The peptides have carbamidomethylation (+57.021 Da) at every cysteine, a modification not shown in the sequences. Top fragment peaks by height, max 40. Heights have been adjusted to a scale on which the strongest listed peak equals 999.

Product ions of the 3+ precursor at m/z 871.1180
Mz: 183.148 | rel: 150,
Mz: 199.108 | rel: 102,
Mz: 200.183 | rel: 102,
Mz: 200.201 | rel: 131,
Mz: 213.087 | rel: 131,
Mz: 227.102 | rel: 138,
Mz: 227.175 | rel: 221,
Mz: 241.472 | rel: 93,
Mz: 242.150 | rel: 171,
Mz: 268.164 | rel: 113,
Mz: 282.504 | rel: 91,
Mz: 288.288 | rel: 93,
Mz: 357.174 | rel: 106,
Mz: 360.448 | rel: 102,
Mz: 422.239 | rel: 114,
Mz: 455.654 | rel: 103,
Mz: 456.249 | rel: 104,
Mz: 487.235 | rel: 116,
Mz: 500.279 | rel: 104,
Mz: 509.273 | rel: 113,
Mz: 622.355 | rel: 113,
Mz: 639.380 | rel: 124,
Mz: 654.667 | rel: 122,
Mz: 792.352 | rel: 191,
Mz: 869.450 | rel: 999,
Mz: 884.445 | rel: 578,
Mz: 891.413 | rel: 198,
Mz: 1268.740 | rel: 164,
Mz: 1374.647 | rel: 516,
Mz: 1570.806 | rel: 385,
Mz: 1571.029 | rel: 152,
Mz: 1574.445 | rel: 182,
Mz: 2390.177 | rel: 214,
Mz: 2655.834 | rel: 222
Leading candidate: LQIGNILPIGAM[+15.9949]PEGTVVCNLEEK
Match confidence: 0.60
Measured neutral mass: 2610.332 Da
Annotation: 242.150 = b2 | 268.164 = internal-PIG | 357.174 = internal-NLE | 487.235 = y8-NH3(2+) | 509.273 = b5-NH3 | 622.355 = b6-NH3 | 639.380 = b6 | 792.352 = y6 | 891.413 = y7 | 1374.647 = y12

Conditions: Sample from Schistosoma mansoni. Conditions of this sample: material: esophageal fragment of adult worm; time: adult, 45 days after mouse infection. Digestion enzyme: trypsin. Note that the instrument was Q Exactive HF.